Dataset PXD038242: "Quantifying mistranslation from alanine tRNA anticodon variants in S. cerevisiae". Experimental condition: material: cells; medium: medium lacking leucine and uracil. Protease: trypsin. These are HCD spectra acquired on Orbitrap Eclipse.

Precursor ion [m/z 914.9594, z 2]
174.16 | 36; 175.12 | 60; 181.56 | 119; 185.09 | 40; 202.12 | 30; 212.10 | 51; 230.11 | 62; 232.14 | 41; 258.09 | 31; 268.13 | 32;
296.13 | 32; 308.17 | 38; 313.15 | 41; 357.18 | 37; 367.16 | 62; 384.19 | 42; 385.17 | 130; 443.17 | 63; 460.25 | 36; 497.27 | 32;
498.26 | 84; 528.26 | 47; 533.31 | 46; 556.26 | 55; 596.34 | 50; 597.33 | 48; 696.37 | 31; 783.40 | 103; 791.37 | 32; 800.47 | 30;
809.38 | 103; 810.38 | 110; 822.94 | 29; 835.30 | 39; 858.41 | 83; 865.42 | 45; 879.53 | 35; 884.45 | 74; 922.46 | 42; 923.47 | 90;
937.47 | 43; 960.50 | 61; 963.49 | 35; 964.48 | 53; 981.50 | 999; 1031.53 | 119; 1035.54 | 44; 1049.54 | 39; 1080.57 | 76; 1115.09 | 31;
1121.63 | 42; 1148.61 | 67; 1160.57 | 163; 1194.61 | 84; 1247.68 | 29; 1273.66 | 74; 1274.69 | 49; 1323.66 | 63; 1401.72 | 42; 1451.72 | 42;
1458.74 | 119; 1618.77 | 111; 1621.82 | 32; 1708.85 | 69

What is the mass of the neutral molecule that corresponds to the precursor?
Take the m/z, subtract 1.00728, multiply what remains by 2, and you get 1827.904 Da.

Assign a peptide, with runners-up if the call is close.
LPC(cam)GGAIEAC(cam)K(ac)AVVEGR (99%)

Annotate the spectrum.
175.12 → y1
232.14 → y2
443.17 → internal PC(cam)GGA
460.25 → y4
528.26 → a6
556.26 → b6
800.47 → y7
858.41 → y16++
960.50 → y8
1031.53 → y9
1160.57 → y10
1273.66 → y11
1401.72 → y13
1458.74 → y14
1618.77 → y15

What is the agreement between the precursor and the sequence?
From the calculated m/z, 914.9558, an error of +3.9 ppm follows.

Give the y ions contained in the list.
y1, y2, y4, y7, y8, y9, y10, y11, y13, y14, y15 and y16.